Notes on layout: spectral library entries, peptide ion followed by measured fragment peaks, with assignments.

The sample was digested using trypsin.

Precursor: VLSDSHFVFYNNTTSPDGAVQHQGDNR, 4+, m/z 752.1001
213.159 5 "b2"
215.139 5
216.098 5 "internal NT"
228.134 4 "internal VQ"
229.118 4
244.092 10 "internal DGA"
270.109 5 "internal PDG"
272.135 5 "y2-17"
283.141 4
289.162 84 "y2"
293.097 12
312.049 33
313.116 4
315.130 4
330.060 61
341.147 6 "internal PDGA"
347.231 20
401.214 18
410.026 24
427.154 4 "internal SDSH"
428.037 60
460.313 6
461.208 24 "y4"
508.001 25
531.349 4
531.960 14
572.238 6 "y5-17"
574.225 5
589.270 30 "y5"
621.311 4 "b6-18"
639.303 5 "b6"
673.297 21
687.318 7
690.818 5 "y13^2+"
691.308 4
693.862 4
705.332 4
726.327 51 "y6"
758.382 9 "a7"
767.337 5
774.440 30
786.383 31 "b7"
820.356 6
836.360 4 "y7-18"
837.366 14 "y7-17"
842.373 5
854.384 33 "y7"
885.452 34 "b8"
930.394 5
937.489 10
953.449 12 "y8"
954.464 11
987.434 5 "y18^2+"
1005.435 10
1024.507 7 "y9"
1032.518 29 "b9"
1081.513 72 "y10"
1139.549 5
1196.540 27 "y11"
1196.555 27
1275.578 15 "y12-18"
1293.586 6
1293.598 100 "y12"
1295.574 4
Certainty: confident